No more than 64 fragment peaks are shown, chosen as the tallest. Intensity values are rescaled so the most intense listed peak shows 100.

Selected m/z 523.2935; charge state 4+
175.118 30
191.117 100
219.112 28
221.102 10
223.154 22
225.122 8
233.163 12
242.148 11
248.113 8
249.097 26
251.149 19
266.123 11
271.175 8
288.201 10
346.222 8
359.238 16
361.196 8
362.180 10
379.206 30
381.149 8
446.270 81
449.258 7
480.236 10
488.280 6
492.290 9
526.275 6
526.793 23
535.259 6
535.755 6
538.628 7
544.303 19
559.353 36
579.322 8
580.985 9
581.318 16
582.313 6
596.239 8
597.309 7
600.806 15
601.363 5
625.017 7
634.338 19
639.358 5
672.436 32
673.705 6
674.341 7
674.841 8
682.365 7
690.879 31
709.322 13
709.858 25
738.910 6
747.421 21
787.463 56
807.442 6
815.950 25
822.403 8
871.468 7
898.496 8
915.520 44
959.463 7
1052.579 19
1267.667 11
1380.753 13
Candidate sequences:
  AFLQHILSQHQDLLSAIR (prob. 99%)
Molecular formula: C94H152N28O26
Calculated monoisotopic mass: 2089.1433 Da
Mass error: +0.8 ppm
Cleavages seen: 15 of 17
Neutral mass: 2089.145 Da
Peaks accounted for: {"175.118": "y1", "191.117": "a2", "219.112": "b2", "223.154": "HI-CO internal", "242.148": "LQ internal", "251.149": "HI internal", "266.123": "QH internal", "271.175": "y2-NH3", "288.201": "y2", "359.238": "y3", "379.206": "LQH internal", "381.149": "HQD internal", "446.270": "y4", "449.258": "y8-H2O++", "492.290": "LQHI internal", "526.275": "FLQH internal", "526.793": "y9++", "544.303": "y14+++", "559.353": "y5", "582.313": "y10-NH3++", "597.309": "b5", "634.338": "y11++", "672.436": "y6", "673.705": "y17+++", "682.365": "y12-NH3++", "690.879": "y12++", "709.858": "b12++", "738.910": "y13-NH3++", "747.421": "y13++", "787.463": "y7", "807.442": "y14-NH3++", "815.950": "y14++", "871.468": "y15-NH3++", "898.496": "y8-NH3", "915.520": "y8", "1052.579": "y9", "1267.667": "y11", "1380.753": "y12"}

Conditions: The material is from Sparus aurata. The sample: material: skin mucus; treatment: hypoxia. Enzyme: trypsin. The instrument was Q Exactive.